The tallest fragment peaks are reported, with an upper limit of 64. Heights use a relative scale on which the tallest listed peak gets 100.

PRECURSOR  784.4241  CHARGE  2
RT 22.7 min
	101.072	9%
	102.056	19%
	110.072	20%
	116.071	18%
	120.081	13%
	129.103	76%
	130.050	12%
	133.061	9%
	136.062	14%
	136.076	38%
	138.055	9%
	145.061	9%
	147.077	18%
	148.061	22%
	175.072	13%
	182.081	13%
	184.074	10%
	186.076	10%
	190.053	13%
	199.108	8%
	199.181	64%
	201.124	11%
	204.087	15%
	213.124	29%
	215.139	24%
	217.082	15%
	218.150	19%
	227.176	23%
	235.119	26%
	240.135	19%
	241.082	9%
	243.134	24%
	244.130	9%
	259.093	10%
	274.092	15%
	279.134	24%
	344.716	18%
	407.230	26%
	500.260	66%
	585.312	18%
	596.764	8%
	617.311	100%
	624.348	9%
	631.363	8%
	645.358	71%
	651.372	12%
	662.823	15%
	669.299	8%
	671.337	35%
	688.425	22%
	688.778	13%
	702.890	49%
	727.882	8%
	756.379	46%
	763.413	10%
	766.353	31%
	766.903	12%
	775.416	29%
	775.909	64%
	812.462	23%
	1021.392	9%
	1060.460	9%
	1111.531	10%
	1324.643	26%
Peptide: IIGGVESRPHSRPY
Match confidence: 0.90
Mods: none
Formula: C69H110N22O20
Precursor mass error: +4.4 ppm
Intensity explained: 41%
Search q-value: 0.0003
Observed mass: 1566.834 Da
Ion assignments:
y1: 182.081
y2: 279.134
y6: 756.379
y8²⁺: 500.260
y12²⁺: 671.337
y13²⁺: 727.882
b2: 227.176
b8: 812.462
b12²⁺: 645.358
y9-NH3: 1111.531
y12-NH3: 1324.643
y12-NH3²⁺: 662.823
a2: 199.181
precursor-H2O²⁺: 775.416
precursor-NH3²⁺: 775.909
E immonium: 102.056
H immonium: 110.072
Y immonium: 136.076

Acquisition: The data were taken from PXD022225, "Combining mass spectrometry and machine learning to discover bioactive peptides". Organism of origin: Mus musculus. The sample: material: brain; strain: C57BL/KS; genotype: Lepr db/+; health: lean control; time: age 15 weeks. The spectra come from peptides that were not subjected to protease digestion. Which fragmentation method? HCD.